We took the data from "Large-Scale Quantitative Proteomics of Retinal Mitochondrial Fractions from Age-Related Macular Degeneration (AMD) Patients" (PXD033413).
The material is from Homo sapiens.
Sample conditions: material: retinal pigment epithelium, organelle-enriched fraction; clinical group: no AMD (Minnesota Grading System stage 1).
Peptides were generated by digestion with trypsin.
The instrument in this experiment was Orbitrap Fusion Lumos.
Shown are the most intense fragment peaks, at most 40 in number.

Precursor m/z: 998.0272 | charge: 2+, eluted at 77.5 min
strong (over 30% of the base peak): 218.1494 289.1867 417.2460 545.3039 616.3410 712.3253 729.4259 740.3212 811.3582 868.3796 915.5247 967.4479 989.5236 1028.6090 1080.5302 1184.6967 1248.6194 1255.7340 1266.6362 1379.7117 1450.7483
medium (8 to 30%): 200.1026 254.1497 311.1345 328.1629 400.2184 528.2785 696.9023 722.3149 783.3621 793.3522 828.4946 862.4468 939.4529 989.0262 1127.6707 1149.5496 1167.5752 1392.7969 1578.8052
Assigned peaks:
218.15 y2 +AK
289.19 y3 +A
417.25 y4 +Q
545.30 y5 +Q
616.34 y6 +A
729.43 y7 +L
828.49 y8 +V
915.52 y9 +S
1028.61 y10 +I
1127.67 y11 +V
1184.70 y12 +G
1255.73 y13 +A
1392.80 y14 +H
696.90 y14^2+
862.45 y17^2+ +SDE
740.32 b7
811.36 b8 +A
868.38 b9 +G
967.45 b10 +V
1080.53 b11 +I
1167.58 b12 +S
1266.64 b13 +V
1379.71 b14 +L
1450.75 b15 +A
1578.81 b16 +Q
400.22 y4-17
528.28 y5-17
254.15 b3-18
722.31 b7-18
793.35 b8-18
1149.55 b12-18
1248.62 b13-18
712.33 a7
783.36 a8
939.45 a10
989.03 precursor-18^2+
989.52 precursor-17^2+
200.10 int. AQ
328.16 int. AQQ
Sequence: GTLSDEHAGVISVLAQQAAK
Certainty: 99%
Formula: C85H143N25O30 | Theoretical neutral mass: 1994.0433 Da | Cleavages seen: 14 of 19 | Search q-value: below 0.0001 | From protein: Ragulator complex protein LAMTOR5 (LAMTOR5, O43504) | Protein's organism: Homo sapiens | Precursor neutral mass: 1994.040 Da | Residues whose order the peaks leave open: G1-L3, S4-E6, A19-K20